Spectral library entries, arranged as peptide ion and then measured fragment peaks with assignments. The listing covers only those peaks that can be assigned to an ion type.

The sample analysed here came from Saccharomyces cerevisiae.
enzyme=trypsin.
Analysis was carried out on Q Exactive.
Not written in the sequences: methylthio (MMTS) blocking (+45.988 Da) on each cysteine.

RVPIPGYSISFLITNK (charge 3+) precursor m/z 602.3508
(129.10, 69) <y1-18>|(130.09, 17) <y1-17>|(136.08, 83) <immonium Y>|(147.11, 27) <y1>|(155.08, 6) <int PG>|(173.13, 20) <int SI-28>|
(187.14, 62) <int IT-28>|(199.18, 27) <int LI-28>|(201.12, 18) <int SI>|(207.11, 100) <int SF-28>|(215.14, 19) <int IT>|(216.10, 9) <int TN>|
(227.17, 18) <int LI>|(235.11, 22) <int SF>|(244.13, 6) <y2-17>|(261.16, 23) <y2>|(345.17, 8) <y3-17>|(348.19, 8) <int ISF>|
(362.20, 36) <y3>|(438.32, 27) <a4>|(461.27, 7) <int ISFL>|(466.31, 79) <b4>|(475.29, 19) <y4>|(588.37, 18) <y5>|
(593.32, 5) <y10(2+)>|(620.38, 50) <b6>|(735.44, 20) <y6>|(783.45, 24) <b7>|(822.47, 47) <y7>|(842.49, 6) <a8>|
(852.48, 35) <b8-18>|(870.48, 27) <b8>|(935.55, 6) <y8>
How sure: 99%

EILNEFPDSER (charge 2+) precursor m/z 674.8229
(102.06, 13) <a1>|(112.09, 7) <immonium R-17>|(120.08, 31) <immonium F>|(158.09, 12) <y1-17>|(175.12, 84) <y1>|(215.14, 76) <a2>|
(243.13, 32) <b2>|(286.15, 8) <y2-18>|(357.18, 10) <int LNE>|(391.19, 25) <y3>|(506.22, 9) <y4>|(603.27, 100) <y5>|
(750.34, 55) <y6>|(879.37, 28) <y7>|(993.42, 32) <y8>|(994.42, 33) <y8 13C>|(1106.50, 14) <y9>
How sure: 99%

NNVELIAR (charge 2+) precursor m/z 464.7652
(72.08, 8) <immonium V>|(84.04, 10) <immonium E-18>|(86.10, 100) <immonium L/I>|(87.06, 5) <a1>|(102.06, 3) <immonium E>|(112.09, 1) <immonium R-17>|
(158.09, 1) <y1-17>|(175.12, 12) <y1>|(212.07, 5) <b2-17>|(229.09, 10) <b2>|(246.16, 3) <y2>|(311.13, 3) <b3-17>|
(328.16, 1) <b3>|(359.24, 3) <y3>|(472.32, 8) <y4>|(583.35, 2) <y5-18>|(601.37, 12) <y5>|(700.44, 5) <y6>
How sure: 99%

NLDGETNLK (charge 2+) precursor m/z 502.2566
(84.08, 35) <immonium K-17>|(86.10, 75) <immonium L/I>|(87.06, 9) <a1>|(88.04, 32) <immonium D>|(102.06, 4) <immonium E>|(129.10, 17) <y1-18>|
(130.09, 7) <y1-17>|(147.11, 12) <y1>|(200.14, 100) <a2>|(211.11, 9) <b2-17>|(216.10, 4) <int TN>|(228.13, 20) <b2>|
(260.20, 7) <y2>|(302.10, 4) <int DGE>|(357.21, 4) <y3-17>|(374.24, 7) <y3>|(475.29, 13) <y4>|(604.33, 4) <y5>|
(630.27, 5) <b6>|(661.35, 28) <y6>|(758.37, 6) <y7-18>|(759.35, 4) <y7-17>|(776.38, 56) <y7>
How sure: 99%